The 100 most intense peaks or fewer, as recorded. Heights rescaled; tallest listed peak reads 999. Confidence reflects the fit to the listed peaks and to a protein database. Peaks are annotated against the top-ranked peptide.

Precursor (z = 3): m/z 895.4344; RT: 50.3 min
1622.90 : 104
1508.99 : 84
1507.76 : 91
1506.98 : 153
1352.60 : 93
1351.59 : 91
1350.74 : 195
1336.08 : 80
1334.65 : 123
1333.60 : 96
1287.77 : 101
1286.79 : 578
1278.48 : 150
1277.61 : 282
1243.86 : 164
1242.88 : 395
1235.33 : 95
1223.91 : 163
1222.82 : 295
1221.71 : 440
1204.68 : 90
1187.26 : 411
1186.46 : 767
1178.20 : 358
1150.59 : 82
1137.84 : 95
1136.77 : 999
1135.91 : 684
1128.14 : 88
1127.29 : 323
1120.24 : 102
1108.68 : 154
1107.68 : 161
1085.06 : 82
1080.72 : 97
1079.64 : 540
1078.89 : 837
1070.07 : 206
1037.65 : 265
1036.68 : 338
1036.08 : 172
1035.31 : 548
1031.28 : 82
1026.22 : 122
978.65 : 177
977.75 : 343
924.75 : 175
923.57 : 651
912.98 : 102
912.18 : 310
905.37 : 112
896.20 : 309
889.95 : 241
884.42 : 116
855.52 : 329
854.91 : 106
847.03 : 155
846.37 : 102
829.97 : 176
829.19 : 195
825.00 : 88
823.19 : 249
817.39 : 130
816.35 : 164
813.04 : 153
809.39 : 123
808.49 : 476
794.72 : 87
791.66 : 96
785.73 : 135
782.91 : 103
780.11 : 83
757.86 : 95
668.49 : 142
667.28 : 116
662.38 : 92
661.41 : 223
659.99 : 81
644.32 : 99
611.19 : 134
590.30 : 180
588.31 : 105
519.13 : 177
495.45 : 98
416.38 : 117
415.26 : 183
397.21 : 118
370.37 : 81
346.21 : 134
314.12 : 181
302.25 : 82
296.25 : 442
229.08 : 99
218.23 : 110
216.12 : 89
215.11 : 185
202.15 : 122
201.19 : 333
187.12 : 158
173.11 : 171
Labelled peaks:
218.23 y2 +AK
346.21 y3 +K
661.41 y6 +AML
808.49 y7 +F
923.57 y8 +D
1036.68 y9 +L
1107.68 y10 +A
1221.71 y11 +N
1506.98 y14 +GDI
854.91 y16++ +SD
912.18 y17++ +N
977.75 y18++ +M
1035.31 y19++ +D
1078.89 y20++ +S
1135.91 y21++ +N
1186.46 y22++ +T
1242.88 y23++ +L
201.19 b2 +IS
415.26 b4 +LT
1350.74 b13
825.00 b16++ +INA
1204.68 y11-NH3
173.11 a2
1150.59 a11
662.38 y6 13C
809.39 y7 13C
924.75 y8 13C
1037.65 y9 13C
1222.82 y11 13C
1351.59 b13 13C
Suggested sequence: ISLTNSDMNSDGDINALDFAMLKAK
Est. probability: 0.99
Precursor error: -0.7 ppm
Intensity explained: 42%
Protein match: cellulase (Ccel_0740, B8I7W1)
Residues: 506-530
Stretches of unproven order: I1-S2, S10-D11, G12-D13, A20-L22, A24-K25

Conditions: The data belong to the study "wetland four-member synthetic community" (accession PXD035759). The sample: organism: Ruminiclostridium cellulolyticum + Desulfovibrio vulgaris + Methanospirillum hungatei + Methanosaeta concilii; strain: H10 + Hildenborough + JF-1 + GP6; material: cells (quad-culture cell pellet); medium: modified VM medium with 10 g/L cellulose. The protein sample was treated with trypsin for digestion. How were the spectra acquired? On LTQ Orbitrap Elite, using HCD. Low-resolution MS/MS; allow 0.5 m/z on fragment masses.